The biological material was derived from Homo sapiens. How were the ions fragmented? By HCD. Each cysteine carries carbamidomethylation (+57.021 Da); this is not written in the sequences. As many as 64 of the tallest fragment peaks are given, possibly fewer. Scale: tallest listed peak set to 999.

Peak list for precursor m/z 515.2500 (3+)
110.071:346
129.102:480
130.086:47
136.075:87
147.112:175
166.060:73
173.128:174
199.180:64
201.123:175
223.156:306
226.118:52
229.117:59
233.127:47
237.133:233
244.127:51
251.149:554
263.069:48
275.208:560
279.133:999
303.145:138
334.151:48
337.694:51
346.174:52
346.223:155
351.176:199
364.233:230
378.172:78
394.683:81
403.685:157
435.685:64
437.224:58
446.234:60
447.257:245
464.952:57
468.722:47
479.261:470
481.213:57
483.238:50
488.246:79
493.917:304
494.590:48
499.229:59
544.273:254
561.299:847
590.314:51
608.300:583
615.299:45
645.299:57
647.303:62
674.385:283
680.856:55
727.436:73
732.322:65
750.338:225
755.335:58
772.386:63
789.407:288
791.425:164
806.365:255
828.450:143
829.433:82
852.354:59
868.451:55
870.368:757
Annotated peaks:
m/z 110.071: immonium H
m/z 129.102: y1-H2O
m/z 130.086: y1-NH3
m/z 147.112: y1
m/z 201.123: int ID-CO
m/z 223.156: a2
m/z 229.117: int ID
m/z 244.127: int DK
m/z 251.149: b2
m/z 263.069: int M(+15.99)D
m/z 275.208: y2
m/z 337.694: y6 2+
m/z 346.223: b3-H2O
m/z 364.233: b3
m/z 378.172: b6 2+
m/z 435.685: b7 2+
m/z 447.257: y4
m/z 468.722: y8 2+
m/z 479.261: b4
m/z 493.917: precursor-CH4SO 3+
m/z 544.273: y5-NH3
m/z 561.299: y5
m/z 608.300: b5
m/z 615.299: y11-CH4SO 2+
m/z 647.303: y11 2+
m/z 674.385: y6
m/z 755.335: b6
m/z 772.386: y7-NH3
m/z 789.407: y7
m/z 806.365: b7-CH4SO
m/z 852.354: b7-H2O
m/z 870.368: b7
Candidate sequences:
1) HLIDEM(+15.99)DLNGDKK, 0.99
Calculated monoisotopic mass: 1542.7348 Da | Explained intensity: 68% | Order not shown by the fragments: H1-L2, G10-D11